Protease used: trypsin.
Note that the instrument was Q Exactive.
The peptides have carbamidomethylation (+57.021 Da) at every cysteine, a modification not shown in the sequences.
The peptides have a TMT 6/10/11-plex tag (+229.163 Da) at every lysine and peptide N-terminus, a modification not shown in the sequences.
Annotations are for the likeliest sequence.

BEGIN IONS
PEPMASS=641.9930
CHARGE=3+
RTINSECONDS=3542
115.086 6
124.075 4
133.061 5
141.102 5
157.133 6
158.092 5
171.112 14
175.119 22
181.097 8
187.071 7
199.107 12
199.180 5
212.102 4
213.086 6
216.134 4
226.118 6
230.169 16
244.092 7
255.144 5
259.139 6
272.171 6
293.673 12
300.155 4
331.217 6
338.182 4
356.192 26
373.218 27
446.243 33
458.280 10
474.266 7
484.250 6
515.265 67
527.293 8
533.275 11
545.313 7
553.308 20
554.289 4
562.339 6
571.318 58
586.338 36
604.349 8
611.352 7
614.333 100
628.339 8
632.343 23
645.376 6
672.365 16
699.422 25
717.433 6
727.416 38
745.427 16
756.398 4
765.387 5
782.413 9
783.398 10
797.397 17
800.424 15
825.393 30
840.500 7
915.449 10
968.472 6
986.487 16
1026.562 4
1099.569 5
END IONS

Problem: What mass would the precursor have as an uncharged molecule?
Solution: The m/z less the proton mass (1.00728), all multiplied by 3, is 1922.957 Da.

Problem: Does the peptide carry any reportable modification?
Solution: Modified: yes (phosphorylation on S3).

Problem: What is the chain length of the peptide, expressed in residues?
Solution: A total of 15 residues.

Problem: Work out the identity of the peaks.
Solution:
y1: 175.119
y3: 373.218
y4: 474.266
y5: 571.318
y6: 672.365
y7: 800.424
y8: 915.449
y9: 986.487
y10: 1099.569
b1: 331.217
b2: 446.243
b5: 825.393
y1-NH3: 158.092
y2-NH3: 259.139
y3-NH3: 356.192
y5-H2O: 553.308
y5-NH3: 554.289
y7-H2O: 782.413
y7-NH3: 783.398
y9-H2O: 968.472
b3-H3PO4: 515.265
b4-H3PO4: 614.333
b5-H3PO4: 727.416
b6-H3PO4: 840.500
b8-H3PO4: 1026.562
a5: 797.397
int. TP-CO: 171.112
int. TP-H2O: 181.097
int. AD: 187.071
int. TP: 199.107
int. DQ: 244.092
int. IAD: 300.155
intact tag: 230.169

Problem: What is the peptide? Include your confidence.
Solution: TDS[Phospho]VIIADQTPTPTR (prob. 99%)

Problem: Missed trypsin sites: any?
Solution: Zero missed sites.